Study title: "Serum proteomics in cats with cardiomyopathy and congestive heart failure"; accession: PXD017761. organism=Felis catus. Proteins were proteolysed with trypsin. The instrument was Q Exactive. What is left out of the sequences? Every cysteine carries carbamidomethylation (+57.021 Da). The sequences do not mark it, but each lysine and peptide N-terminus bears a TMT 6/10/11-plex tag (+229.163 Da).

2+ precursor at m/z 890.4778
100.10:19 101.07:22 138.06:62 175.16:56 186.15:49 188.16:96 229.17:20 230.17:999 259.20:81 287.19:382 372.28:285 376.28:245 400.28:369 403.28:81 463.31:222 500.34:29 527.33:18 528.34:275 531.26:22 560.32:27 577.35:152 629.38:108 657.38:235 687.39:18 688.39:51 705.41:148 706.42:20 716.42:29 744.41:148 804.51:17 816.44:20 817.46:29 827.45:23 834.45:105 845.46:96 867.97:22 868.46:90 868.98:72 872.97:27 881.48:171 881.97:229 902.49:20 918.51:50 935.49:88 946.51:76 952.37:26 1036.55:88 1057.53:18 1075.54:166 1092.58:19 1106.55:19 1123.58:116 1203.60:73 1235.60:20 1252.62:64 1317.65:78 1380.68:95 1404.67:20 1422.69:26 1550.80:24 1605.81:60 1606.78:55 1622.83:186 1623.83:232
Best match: GIQESTTEQNSK
Estimated probability: 99%
Mods: only the fixed ones; Molecular formula: C68[13C]8H128N18[15N]2O28; Theoretical neutral mass: 1778.9416 Da
Fragment ions:
100.10 19 unassigned
101.07 22 Q immonium
138.06 62 unassigned
175.16 56 unassigned
186.15 49 unassigned
188.16 96 unassigned
229.17 20 unassigned
230.17 999 whole tag
259.20 81 a1
287.19 382 b1
372.28 285 a2
376.28 245 y1
400.28 369 b2
403.28 81 unassigned
463.31 222 y2
500.34 29 a3
527.33 18 unassigned
528.34 275 b3
531.26 22 unassigned
560.32 27 y3-NH3
577.35 152 y3
629.38 108 a4
657.38 235 b4
687.39 18 unassigned
688.39 51 y4-NH3
705.41 148 y4
706.42 20 unassigned
716.42 29 a5
744.41 148 b5
804.51 17 unassigned
816.44 20 y5-H2O
817.46 29 unassigned
827.45 23 b6-H2O
834.45 105 y5
845.46 96 b6
867.97 22 unassigned
868.46 90 unassigned
868.98 72 unassigned
872.97 27 unassigned
881.48 171 precursor-H2O 2+
881.97 229 precursor-NH3 2+
902.49 20 unassigned
918.51 50 a7
935.49 88 y6
946.51 76 b7
952.37 26 unassigned
1036.55 88 y7
1057.53 18 unassigned
1075.54 166 b8
1092.58 19 unassigned
1106.55 19 y8-NH3
1123.58 116 y8
1203.60 73 b9
1235.60 20 y9-NH3
1252.62 64 y9
1317.65 78 b10
1380.68 95 y10
1404.67 20 unassigned
1422.69 26 unassigned
1550.80 24 unassigned
1605.81 60 unassigned
1606.78 55 unassigned
1622.83 186 unassigned
1623.83 232 unassigned